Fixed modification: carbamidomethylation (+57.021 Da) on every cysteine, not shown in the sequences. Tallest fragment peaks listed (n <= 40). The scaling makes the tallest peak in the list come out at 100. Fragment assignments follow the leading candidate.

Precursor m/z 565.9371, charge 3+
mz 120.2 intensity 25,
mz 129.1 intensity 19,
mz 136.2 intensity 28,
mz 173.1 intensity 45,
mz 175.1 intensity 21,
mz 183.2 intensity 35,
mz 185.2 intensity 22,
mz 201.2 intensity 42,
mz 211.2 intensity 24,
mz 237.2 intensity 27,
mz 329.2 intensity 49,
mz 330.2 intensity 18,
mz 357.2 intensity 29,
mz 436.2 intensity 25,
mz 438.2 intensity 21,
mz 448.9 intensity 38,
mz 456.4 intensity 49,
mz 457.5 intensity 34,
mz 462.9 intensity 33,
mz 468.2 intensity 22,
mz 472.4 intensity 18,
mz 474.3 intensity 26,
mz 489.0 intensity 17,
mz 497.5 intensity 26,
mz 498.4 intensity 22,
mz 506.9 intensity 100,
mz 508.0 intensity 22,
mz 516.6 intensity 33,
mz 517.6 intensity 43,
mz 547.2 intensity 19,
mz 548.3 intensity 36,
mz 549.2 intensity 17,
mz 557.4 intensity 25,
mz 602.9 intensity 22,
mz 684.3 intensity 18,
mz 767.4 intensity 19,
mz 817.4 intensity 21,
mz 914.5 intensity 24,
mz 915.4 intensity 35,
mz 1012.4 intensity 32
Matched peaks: nothing assigned
Proposed peptide: no reliable match

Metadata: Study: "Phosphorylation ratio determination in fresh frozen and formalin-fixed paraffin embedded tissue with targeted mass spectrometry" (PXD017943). The biological material was derived from Homo sapiens. The sample: material: fresh frozen brain tissue; clinical group: normal brain. The peptides were measured on Orbitrap Fusion Lumos. Fragment m/z values are accurate only to about 0.5.